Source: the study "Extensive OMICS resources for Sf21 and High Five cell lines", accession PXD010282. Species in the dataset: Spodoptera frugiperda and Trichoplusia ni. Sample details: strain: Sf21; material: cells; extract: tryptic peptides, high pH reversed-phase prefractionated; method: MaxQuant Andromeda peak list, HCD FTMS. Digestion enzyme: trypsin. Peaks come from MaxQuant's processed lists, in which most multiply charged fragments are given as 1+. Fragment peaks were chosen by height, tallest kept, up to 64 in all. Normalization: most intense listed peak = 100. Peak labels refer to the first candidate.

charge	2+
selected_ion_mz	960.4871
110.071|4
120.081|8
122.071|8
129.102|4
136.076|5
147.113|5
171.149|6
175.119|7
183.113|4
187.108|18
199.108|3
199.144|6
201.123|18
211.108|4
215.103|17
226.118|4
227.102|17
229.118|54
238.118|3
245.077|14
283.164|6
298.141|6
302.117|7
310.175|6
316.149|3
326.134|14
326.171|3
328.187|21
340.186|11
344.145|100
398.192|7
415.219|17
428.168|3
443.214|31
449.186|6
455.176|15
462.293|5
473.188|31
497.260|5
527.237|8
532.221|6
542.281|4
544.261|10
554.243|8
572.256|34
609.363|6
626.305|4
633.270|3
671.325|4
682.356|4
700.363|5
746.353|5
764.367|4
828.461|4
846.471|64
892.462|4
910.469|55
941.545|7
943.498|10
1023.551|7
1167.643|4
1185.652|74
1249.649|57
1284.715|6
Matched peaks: y1 = 147.113, y4 = 462.293, y5 = 609.363, y8 = 910.469, y9 = 1023.551, y11 = 1249.649, b2 = 229.118, b3 = 344.145, b4 = 443.214, b5 = 572.256, b6 = 671.325, y1-H2O = 129.102, y8-CH4SO = 846.471, y8-H2O = 892.462, y11-CH4SO = 1185.652, y12-CH4SO = 1284.715, b2-H2O = 211.108, b3-H2O = 326.134, b5-H2O = 554.243, a2 = 201.123, a3 = 316.149, a4 = 415.219, a5 = 544.261, internal-DV-CO = 187.108, internal-PE-CO = 199.108, internal-DV = 215.103, internal-PE = 227.102, internal-ED = 245.077, internal-PGM(+15.99) = 302.117, internal-VEV-H2O = 310.175, internal-EVP = 326.171, internal-VEV = 328.187, internal-PEI = 340.186, internal-PGM(+15.99)F = 449.186, internal-EDVE = 473.188, imm F = 120.081
Match: VEDVEVPEIPGM(+15.99)FTTLK
Posterior probability: 99%
Lower-ranked matches: none found
Error: -0.1 ppm
Share of listed intensity explained: 83%
Bond coverage: 10 of 16
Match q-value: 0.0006
Neutral mass: 1918.960 Da
Order not shown by the fragments: V1-E2, P7-E8, P10-M12, T14-L16